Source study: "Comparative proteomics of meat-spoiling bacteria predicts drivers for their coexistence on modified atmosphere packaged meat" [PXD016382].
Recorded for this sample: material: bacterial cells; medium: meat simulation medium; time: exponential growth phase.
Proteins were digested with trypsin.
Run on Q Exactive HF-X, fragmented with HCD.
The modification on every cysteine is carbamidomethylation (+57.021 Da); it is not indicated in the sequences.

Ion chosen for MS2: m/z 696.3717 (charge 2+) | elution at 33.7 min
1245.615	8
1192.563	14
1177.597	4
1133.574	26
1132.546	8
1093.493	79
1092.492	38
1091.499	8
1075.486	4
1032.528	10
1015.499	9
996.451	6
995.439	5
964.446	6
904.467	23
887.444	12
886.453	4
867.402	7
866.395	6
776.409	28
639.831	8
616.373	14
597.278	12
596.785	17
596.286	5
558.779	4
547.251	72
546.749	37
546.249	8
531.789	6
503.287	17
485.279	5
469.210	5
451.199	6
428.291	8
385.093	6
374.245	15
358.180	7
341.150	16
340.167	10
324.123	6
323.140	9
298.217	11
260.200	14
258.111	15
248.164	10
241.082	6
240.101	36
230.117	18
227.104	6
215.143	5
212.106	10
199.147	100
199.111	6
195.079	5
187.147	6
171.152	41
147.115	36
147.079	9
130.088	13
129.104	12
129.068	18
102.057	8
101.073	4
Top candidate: ITDAYDREPALK [0.90]
Modifications: none; Chemical formula: C61H98N16O21; Calculated mass: 1390.7092 Da; Share of listed intensity explained: 14%; Observed mass: 1390.729 Da; Residues the ladder does not order: A4-E8, P9-A10
Peak annotations: 102.057: E immonium | 129.104: y1-18 | 130.088: y1-17 | 147.115: y1 | 187.147: a2 | 215.143: b2 | 260.200: y2 | 428.291: y4 | 531.789: y9^2 | 639.831: y11^2 | 964.446: b8 | 1132.546: b10 | 1177.597: y10 | 1245.615: b11